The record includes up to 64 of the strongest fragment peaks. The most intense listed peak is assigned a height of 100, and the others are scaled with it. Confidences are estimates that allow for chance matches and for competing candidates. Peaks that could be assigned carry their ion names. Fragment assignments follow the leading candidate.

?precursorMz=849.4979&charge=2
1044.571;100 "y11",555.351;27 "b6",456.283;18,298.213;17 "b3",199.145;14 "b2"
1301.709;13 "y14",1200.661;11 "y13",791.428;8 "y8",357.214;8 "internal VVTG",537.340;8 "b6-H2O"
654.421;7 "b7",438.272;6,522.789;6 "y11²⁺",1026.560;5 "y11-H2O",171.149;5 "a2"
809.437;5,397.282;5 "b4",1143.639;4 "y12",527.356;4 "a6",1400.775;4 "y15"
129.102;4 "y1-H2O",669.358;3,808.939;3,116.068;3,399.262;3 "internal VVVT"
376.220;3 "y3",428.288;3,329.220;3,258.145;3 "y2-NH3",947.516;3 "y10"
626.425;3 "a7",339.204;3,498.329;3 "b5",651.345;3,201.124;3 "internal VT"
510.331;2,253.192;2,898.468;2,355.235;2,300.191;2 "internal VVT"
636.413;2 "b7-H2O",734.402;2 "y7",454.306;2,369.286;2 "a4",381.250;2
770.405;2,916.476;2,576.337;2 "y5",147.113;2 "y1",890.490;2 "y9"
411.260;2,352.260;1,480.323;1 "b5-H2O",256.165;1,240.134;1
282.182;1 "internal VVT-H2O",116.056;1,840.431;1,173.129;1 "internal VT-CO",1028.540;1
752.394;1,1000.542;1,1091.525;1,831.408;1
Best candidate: VVVVTGVPGVGGTTVTQK
Confidence in the match: 0.99
PTMs: none | Molecular formula: C75H132N20O24 | Theoretical neutral mass: 1696.9723 Da | Mass error: +5.2 ppm | Intensity explained: 78% | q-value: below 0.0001 | Protein match: Adenylate kinase (adkA, Q6LYG0) | Order not fixed by the main ion series: G12-T13, T14-V15, T16-Q17

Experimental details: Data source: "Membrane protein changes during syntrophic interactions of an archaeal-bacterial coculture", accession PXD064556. Species in the dataset: Nitratidesulfovibrio vulgaris str. Hildenborough and Methanococcus maripaludis S2. Recorded for this sample: treatment: monoculture; material: whole cells; medium: CCMA medium, anaerobic, 37 °C; time: stationary phase. The proteins underwent trypsin digestion. Mass spectrometer Orbitrap Exploris 480, fragmentation HCD.